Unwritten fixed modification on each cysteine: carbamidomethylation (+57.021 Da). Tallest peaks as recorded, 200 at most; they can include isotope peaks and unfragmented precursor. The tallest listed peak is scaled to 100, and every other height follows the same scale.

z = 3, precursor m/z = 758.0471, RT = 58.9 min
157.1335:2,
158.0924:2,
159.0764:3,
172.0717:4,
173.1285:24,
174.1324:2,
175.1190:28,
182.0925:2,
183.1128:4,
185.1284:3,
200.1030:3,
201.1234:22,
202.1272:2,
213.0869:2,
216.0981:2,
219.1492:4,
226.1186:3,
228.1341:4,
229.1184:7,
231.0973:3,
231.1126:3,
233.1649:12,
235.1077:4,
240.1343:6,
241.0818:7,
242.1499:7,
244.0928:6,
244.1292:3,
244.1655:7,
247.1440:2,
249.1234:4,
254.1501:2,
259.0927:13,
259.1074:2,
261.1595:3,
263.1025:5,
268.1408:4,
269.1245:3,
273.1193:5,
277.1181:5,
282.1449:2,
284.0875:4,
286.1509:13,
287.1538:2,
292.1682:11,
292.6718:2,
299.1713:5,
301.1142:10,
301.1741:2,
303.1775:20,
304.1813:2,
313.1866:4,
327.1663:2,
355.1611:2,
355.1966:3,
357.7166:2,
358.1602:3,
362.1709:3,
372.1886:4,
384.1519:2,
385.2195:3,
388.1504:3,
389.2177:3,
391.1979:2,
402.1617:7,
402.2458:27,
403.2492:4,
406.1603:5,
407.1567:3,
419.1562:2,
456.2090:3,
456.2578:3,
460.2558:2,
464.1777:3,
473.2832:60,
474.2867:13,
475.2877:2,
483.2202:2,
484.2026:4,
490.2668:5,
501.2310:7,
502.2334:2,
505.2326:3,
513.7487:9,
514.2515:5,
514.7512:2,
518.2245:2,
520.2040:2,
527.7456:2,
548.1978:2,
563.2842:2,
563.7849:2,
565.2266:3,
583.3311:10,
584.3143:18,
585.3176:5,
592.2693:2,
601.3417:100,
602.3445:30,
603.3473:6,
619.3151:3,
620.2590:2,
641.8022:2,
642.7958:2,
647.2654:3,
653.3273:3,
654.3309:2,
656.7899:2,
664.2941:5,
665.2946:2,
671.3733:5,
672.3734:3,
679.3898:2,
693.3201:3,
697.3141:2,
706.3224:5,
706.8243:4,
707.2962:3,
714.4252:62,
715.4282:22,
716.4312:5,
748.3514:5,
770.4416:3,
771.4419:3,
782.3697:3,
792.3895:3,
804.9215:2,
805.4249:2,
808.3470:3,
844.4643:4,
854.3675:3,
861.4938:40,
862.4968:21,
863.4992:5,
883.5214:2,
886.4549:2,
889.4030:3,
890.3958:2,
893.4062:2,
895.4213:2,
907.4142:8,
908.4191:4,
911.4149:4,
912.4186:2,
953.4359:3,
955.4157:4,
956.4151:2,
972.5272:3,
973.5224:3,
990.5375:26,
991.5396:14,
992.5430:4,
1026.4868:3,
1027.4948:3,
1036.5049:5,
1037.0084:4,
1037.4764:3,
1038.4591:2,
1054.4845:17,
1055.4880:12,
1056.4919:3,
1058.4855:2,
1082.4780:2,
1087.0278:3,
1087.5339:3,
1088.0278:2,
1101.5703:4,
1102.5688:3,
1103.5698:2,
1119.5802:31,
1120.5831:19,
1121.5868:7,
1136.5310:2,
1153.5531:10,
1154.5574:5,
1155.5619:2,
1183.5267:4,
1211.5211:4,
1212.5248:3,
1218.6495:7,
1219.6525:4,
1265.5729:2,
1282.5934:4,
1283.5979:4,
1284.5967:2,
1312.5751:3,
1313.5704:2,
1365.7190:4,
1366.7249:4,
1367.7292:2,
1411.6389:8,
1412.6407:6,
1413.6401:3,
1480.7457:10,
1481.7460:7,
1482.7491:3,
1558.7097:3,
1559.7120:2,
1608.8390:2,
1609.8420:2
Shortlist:
1. VTGNEYKDFVEEFIQAVQR: 0.99
Intensity explained: 85%
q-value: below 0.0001
Measured neutral mass: 2271.119 Da
Peak annotations: [(601.3417, "y5"), (714.4252, "y6"), (473.2832, "y4"), (861.4938, "y7"), (1119.5802, "y9"), (602.3445, "y5+i"), (175.1190, "y1"), (402.2458, "y3"), (990.5375, "y8"), (173.1285, "a2"), (201.1234, "b2"), (715.4282, "y6+i"), (862.4968, "y7+i"), (303.1775, "y2"), (1120.5831, "y9+i"), (584.3143, "y5-NH3"), (1054.4845, "b9"), (991.5396, "y8+i"), (286.1509, "y2-NH3"), (259.0927, "int(EE)"), (474.2867, "y4+i"), (233.1649, "int(FI-CO)"), (1055.4880, "b9+i"), (292.1682, "int(YK)"), (301.1142, "int(GNE)"), (1153.5531, "b10"), (1480.7457, "y12"), (1411.6389, "b12"), (907.4142, "b8"), (1481.7460, "y12+i"), (1218.6495, "y10"), (402.1617, "int(TGNE)"), (229.1184, "int(VE)"), (1121.5868, "y9+2i"), (241.0818, "int(EE-H2O)"), (501.2310, "b5"), (242.1499, "int(IQ)"), (603.3473, "y5+2i"), (1412.6407, "b12+i"), (244.0928, "int(NE)"), (240.1343, "b3-H2O"), (299.1713, "int(QAV)"), (273.1193, "int(TGN)"), (1154.5574, "b10+i"), (263.1025, "int(DF)"), (585.3176, "y5-NH3+i"), (1036.5049, "y17^2"), (664.2941, "b6"), (863.4992, "y7+2i"), (716.4312, "y6+2i"), (406.1603, "int(EEF)"), (706.3224, "b12^2"), (277.1181, "int(EF)"), (490.2668, "int(KDFV)"), (1366.7249, "y11+i"), (403.2492, "y3+i"), (372.1886, "b4"), (183.1128, "b2-H2O"), (1282.5934, "b11"), (1365.7190, "y11"), (1283.5979, "b11+i"), (908.4191, "b8+i"), (1219.6525, "y10+i"), (249.1234, "int(EF-CO)"), (992.5430, "y8+2i"), (1037.0084, "y17^2+i"), (172.0717, "int(GN)"), (484.2026, "b5-NH3"), (235.1077, "int(DF-CO)"), (1101.5703, "y9-H2O"), (228.1341, "int(VQ)"), (219.1492, "int(FV-CO)"), (313.1866, "int(IQA)"), (706.8243, "b12^2+i"), (844.4643, "y7-NH3"), (261.1595, "int(FI)"), (792.3895, "b7"), (362.1709, "int(DFV)"), (385.2195, "y3-NH3"), (244.1292, "int(KD)"), (231.0973, "int(EE-CO)"), (1413.6401, "b12+2i"), (200.1030, "int(QA)"), (358.1602, "int(VEE)"), (1482.7491, "y12+2i"), (159.0764, "int(TG)"), (1056.4919, "b9+2i"), (1102.5688, "y9-H2O+i"), (647.2654, "b6-NH3"), (388.1504, "int(EEF-H2O)"), (1558.7097, "b13"), (456.2578, "y4-NH3"), (389.2177, "int(FIQ)"), (972.5272, "y8-H2O"), (1087.5339, "y18^2+i"), (464.1777, "int(GNEY)"), (973.5224, "y8-H2O+i"), (1027.4948, "y17-H2O^2"), (889.4030, "b8-H2O"), (1026.4868, "a9"), (505.2326, "int(FVEE)"), (1087.0278, "y18^2"), (407.1567, "int(NEY)"), (502.2334, "b5+i"), (1155.5619, "b10+2i"), (357.7166, "y6^2"), (216.0981, "int(NE-CO)"), (158.0924, "y1-NH3"), (247.1440, "int(FV)"), (1608.8390, "y13"), (665.2946, "b6+i"), (1609.8420, "y13+i"), (202.1272, "b2+i"), (1103.5698, "y9-H2O+2i"), (460.2558, "int(FIQA)"), (527.7456, "b9^2"), (475.2877, "y4+2i"), (1136.5310, "b10-NH3"), (1559.7120, "b13+i"), (641.8022, "b11^2"), (886.4549, "y14^2"), (483.2202, "b5-H2O"), (304.1813, "y2+i"), (355.1611, "b4-NH3"), (174.1324, "a2+i"), (1088.0278, "y18^2+2i"), (287.1538, "y2-NH3+i"), (1367.7292, "y11+2i"), (1284.5967, "b11+2i"), (259.1074, "int(EF-H2O)"), (697.3141, "b12-H2O^2"), (805.4249, "y13^2+i"), (391.1979, "int(KDF)"), (1265.5729, "b11-NH3"), (804.9215, "y13^2"), (301.1741, "y5^2")]

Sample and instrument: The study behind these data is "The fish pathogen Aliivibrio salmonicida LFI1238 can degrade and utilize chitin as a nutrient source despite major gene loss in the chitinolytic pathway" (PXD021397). The sample was taken from Aliivibrio salmonicida LFI1238. The sample: strain: LFI1238; medium: minimal medium with 1% beta-chitin as sole carbon source; time: mid-exponential phase. Protein cleavage by trypsin. Recorded with HCD fragmentation (instrument: Q Exactive).